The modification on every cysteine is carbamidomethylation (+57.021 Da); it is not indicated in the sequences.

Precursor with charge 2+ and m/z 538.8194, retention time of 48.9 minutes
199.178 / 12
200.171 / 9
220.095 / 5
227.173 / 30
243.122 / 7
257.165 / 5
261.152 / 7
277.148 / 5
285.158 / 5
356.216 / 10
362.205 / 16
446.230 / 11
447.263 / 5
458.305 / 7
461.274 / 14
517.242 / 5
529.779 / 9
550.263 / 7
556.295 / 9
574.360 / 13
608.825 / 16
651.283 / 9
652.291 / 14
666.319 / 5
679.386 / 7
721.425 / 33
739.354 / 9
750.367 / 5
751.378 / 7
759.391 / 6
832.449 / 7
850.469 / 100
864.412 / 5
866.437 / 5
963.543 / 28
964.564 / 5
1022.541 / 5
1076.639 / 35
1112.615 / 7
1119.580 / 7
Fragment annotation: 261.152 -> y3 +GGK | 362.205 -> y4 +T | 461.274 -> y5 +V | 574.360 -> y6 +I | 721.425 -> y7 +F | 850.469 -> y8 +E | 963.543 -> y9 +L | 227.173 -> b2 +IL | 356.216 -> b3 +E | 832.449 -> y8-H2O | 199.178 -> a2 | 1076.639 -> parent
Rank 1: ILEFIVTGGK
Assignment confidence: 0.99
Modifications: none; Precursor mass error: -3.2 ppm; Matched intensity: 60%; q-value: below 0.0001; Neutral mass: 1075.624 Da; Stretches of unproven order: G8-K10

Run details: The proteins underwent trypsin digestion.